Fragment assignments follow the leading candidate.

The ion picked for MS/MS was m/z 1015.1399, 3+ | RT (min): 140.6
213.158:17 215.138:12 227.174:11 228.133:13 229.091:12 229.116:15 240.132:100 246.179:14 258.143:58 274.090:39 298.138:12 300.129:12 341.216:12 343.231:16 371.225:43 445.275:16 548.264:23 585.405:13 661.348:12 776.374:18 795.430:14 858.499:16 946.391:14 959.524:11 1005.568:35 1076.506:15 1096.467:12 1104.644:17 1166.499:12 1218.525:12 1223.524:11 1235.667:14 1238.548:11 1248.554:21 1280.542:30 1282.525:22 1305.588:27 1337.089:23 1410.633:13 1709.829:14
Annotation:
* 246.179 = y2
* 445.275 = y4
* 1096.467 = y9
* 1282.525 = y11
* 1410.633 = y12
* 1166.499 = y20²⁺
* 1223.524 = y21²⁺
* 1280.542 = y22²⁺
* 1337.089 = y23²⁺
* 258.143 = b3
* 371.225 = b4
* 1218.525 = y11-CH4SO
* 1248.554 = y22-CH4SO²⁺
* 240.132 = b3-H2O
* 343.231 = a4
* 213.158 = internal VL
* 227.174 = internal LI
* 228.133 = internal IN
* 229.091 = internal NN
* 300.129 = internal NNA
* 341.216 = internal LIN
Top candidate: GTVLINNAQELMDFSKGEEDM[Oxidation]MEAQVK
Probability: 50%
Other possibilities: GTVLINNAQELMDFSKGEEDMM[Oxidation]EAQVK - 40%
Positional isomers that this scan does not fully resolve.
Source protein: T-complex protein 1 subunit theta (CCT8, A0A671WRU4) | Organism: Sparus aurata | Measured neutral mass: 3042.398 Da

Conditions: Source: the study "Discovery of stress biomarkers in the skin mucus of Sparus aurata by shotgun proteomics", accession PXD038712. Taxonomy: Sparus aurata. Enzyme used for proteolysis: trypsin. Tandem mass spectra were obtained on Q Exactive.